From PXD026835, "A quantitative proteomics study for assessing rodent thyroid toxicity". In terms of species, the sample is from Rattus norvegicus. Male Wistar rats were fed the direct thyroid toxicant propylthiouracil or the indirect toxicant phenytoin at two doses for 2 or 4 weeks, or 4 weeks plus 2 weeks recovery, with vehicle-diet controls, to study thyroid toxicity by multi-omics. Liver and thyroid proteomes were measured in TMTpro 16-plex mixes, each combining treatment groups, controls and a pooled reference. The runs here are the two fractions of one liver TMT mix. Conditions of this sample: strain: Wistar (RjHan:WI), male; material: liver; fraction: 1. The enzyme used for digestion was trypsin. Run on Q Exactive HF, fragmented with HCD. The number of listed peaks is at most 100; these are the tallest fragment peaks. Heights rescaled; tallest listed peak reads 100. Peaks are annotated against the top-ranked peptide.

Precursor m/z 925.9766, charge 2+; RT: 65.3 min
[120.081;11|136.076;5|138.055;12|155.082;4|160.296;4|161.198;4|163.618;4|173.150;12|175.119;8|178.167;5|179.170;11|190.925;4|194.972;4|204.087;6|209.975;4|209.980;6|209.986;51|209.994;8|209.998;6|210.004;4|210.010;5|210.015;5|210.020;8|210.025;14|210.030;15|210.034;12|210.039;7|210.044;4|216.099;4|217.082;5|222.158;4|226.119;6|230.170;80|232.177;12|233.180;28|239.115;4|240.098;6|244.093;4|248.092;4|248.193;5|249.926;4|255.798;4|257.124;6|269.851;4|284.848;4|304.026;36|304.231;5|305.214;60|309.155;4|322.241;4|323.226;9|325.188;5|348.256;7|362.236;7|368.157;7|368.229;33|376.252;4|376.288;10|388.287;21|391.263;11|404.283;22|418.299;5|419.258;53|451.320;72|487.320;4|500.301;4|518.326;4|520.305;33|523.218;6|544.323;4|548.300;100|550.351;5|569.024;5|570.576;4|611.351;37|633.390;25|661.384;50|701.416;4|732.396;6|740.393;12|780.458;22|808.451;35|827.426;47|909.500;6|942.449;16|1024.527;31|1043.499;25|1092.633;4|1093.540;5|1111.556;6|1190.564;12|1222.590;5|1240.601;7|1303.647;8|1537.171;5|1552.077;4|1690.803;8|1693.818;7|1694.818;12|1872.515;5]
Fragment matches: 451.320: y1, 611.351: y2, 740.393: y3, 827.426: y4, 942.449: y5, 1043.499: y6, 1190.564: y7, 1303.647: y8, 419.258: b1, 548.300: b2, 661.384: b3, 808.451: b4, 909.500: b5, 1024.527: b6, 1111.556: b7, 1240.601: b8, 1093.540: b7-H2O, 1222.590: b8-H2O, 391.263: a1, 520.305: a2, 633.390: a3, 780.458: a4, 217.082: internal TD, 120.081: immonium F, 305.214: cleaved tag
Best candidate: (tmtpro)-NELFTDSEC(cam)K(tmtpro) 99%
Molecular formula: C67[13C]14H129N15[15N]4O27S; Calculated monoisotopic mass: 1849.9377 Da; Precursor mass error: +0.5 ppm; Cleavages seen: 9 of 9; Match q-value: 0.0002; From protein: Malonyl-CoA decarboxylase, mitochondrial (Mlycd, Q920F5); Location: 351-360; Measured neutral mass: 1849.939 Da; Order taken from the database: none